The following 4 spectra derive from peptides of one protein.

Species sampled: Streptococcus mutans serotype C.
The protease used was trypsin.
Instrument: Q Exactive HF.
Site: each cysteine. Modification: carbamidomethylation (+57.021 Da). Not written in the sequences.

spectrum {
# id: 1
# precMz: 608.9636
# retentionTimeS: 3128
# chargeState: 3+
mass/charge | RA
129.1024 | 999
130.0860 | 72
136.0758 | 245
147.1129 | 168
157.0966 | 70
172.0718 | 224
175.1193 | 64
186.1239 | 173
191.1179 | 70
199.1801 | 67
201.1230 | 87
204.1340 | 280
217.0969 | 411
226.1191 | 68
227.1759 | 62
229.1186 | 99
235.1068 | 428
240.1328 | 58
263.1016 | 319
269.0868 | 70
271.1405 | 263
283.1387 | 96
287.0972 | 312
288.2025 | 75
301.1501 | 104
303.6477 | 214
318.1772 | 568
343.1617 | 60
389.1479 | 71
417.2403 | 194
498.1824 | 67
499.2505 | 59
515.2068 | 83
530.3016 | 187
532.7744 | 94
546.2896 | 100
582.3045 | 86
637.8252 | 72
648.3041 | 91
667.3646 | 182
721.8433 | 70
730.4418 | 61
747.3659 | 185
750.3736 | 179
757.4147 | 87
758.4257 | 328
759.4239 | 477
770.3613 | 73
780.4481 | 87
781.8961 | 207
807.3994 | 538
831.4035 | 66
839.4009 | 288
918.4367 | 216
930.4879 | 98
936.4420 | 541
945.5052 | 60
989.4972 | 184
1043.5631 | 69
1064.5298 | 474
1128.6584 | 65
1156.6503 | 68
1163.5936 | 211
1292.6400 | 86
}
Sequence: FDGNVEVKEGGFEVNGK (99%)
Fragment ions: 129.1024 (y1-H2O); 130.0860 (y1-NH3); 147.1129 (y1); 172.0718 (int(GN)); 186.1239 (y2-H2O); 201.1230 (int(VE-CO)); 204.1340 (y2); 229.1186 (int(VE)); 235.1068 (a2); 263.1016 (b2); 271.1405 (int(GNV)); 287.0972 (int(DGN)); 301.1501 (y3-NH3); 318.1772 (y3); 343.1617 (int(NVE)); 417.2403 (y4); 532.7744 (y10 2+); 546.2896 (y5); 582.3045 (y11 2+); 637.8252 (y12-H2O 2+); 750.3736 (y7); 781.8961 (y15 2+); 807.3994 (y8); 839.4009 (y16 2+); 918.4367 (y9-H2O); 936.4420 (y9); 1064.5298 (y10); 1163.5936 (y11); 1292.6400 (y12)

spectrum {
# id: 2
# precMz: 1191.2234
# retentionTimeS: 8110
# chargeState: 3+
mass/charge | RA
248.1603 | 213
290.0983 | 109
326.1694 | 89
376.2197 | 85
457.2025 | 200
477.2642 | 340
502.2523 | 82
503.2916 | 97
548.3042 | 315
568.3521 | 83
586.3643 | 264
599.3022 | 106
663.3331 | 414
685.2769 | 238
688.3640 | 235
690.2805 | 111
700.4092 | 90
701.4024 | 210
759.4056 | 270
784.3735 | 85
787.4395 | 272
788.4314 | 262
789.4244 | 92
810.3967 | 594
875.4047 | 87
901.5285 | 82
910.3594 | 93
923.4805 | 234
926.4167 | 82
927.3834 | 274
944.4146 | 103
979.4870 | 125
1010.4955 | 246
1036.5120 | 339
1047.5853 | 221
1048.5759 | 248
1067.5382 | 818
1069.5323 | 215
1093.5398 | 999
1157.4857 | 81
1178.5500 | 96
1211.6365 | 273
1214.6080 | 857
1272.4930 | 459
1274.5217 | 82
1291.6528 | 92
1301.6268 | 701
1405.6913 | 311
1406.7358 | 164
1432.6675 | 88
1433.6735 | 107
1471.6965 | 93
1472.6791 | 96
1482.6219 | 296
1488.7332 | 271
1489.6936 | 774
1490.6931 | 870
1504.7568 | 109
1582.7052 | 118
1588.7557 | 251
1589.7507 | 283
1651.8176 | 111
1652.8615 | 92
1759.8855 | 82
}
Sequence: AAANESYGYTEDPIVSSDIVGMSFGSLFDATQTK (99%)
Fragment ions: 248.1603 (y2); 290.0983 (int(SSD)); 326.1694 (int(DPI)); 376.2197 (y3); 457.2025 (b5); 477.2642 (y4); 548.3042 (y5); 599.3022 (y11-NH3 2+); 663.3331 (y6); 690.2805 (b7-NH3); 810.3967 (y7); 910.3594 (b9-NH3); 923.4805 (y8); 927.3834 (b9); 1010.4955 (y9); 1036.5120 (y20-H2O 2+); 1067.5382 (y10); 1093.5398 (y21-NH3 2+); 1157.4857 (b11); 1214.6080 (y11); 1272.4930 (b12); 1301.6268 (y12); 1432.6675 (y13); 1433.6735 (y13 isotope); 1471.6965 (y14-H2O); 1472.6791 (y14-NH3); 1482.6219 (b14); 1489.6936 (y14); 1490.6931 (y14 isotope); 1588.7557 (y15); 1589.7507 (y15 isotope)

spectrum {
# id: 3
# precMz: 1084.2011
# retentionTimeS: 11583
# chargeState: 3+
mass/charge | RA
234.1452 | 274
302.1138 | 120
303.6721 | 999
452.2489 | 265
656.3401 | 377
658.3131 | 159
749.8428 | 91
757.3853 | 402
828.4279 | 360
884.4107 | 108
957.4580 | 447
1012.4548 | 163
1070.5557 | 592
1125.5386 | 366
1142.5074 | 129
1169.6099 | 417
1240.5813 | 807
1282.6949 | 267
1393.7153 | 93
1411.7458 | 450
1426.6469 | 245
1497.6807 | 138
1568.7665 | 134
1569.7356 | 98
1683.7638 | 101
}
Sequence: VSAERDPEQIDWAADGVEIVLEATGFFASK (99%)
Fragment ions: 234.1452 (y2); 302.1138 (int(DW)); 452.2489 (y4); 656.3401 (y6); 658.3131 (b6); 757.3853 (y7); 828.4279 (y8); 884.4107 (b8); 957.4580 (y9); 1012.4548 (b9); 1070.5557 (y10); 1125.5386 (b10); 1169.6099 (y11); 1240.5813 (b11); 1282.6949 (y12); 1393.7153 (y13-H2O); 1411.7458 (y13); 1426.6469 (b12); 1497.6807 (b13); 1683.7638 (b15)

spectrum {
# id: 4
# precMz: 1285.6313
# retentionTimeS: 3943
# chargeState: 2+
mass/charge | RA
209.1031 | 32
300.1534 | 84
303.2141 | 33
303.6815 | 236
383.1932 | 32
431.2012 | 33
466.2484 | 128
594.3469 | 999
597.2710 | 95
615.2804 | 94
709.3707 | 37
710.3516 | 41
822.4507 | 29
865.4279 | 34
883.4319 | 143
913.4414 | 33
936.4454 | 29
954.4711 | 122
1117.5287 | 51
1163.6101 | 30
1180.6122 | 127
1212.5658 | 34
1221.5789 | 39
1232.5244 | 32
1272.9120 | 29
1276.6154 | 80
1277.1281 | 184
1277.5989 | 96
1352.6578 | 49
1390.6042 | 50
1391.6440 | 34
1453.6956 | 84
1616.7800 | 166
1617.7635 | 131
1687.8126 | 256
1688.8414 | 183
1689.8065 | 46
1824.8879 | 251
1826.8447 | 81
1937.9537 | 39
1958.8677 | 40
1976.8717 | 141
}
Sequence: EGLMTTIHAYTGDQMVLDGPHRK (99%)
Fragment ions: 209.1031 (int(HA)); 300.1534 (b3); 303.2141 (y2); 383.1932 (int(LDGP)); 431.2012 (b4); 594.3469 (y5); 615.2804 (b6-H2O); 709.3707 (y6); 822.4507 (y7); 865.4279 (b8-H2O); 883.4319 (b8); 936.4454 (b9-H2O); 954.4711 (b9); 1117.5287 (b10); 1163.6101 (y10-NH3); 1180.6122 (y10); 1212.5658 (b22 2+); 1276.6154 (p-H2O 2+); 1277.1281 (p-NH3 2+); 1352.6578 (y12); 1390.6042 (b13); 1453.6956 (y13); 1616.7800 (y14); 1687.8126 (y15); 1824.8879 (y16); 1937.9537 (y17); 1958.8677 (b18-H2O); 1976.8717 (b18)

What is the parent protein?
Glyceraldehyde-3-phosphate dehydrogenase (gapC, Q8DVV3).

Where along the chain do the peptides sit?
FDGNVEVKEGGFEVNGK (54-70), VSAERDPEQIDWAADGVEIVLEATGFFASK (74-103), EGLMTTIHAYTGDQMVLDGPHRK (173-195), AAANESYGYTEDPIVSSDIVGMSFGSLFDATQTK (266-299).

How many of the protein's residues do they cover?
A total of 104 of 337 residues (31%).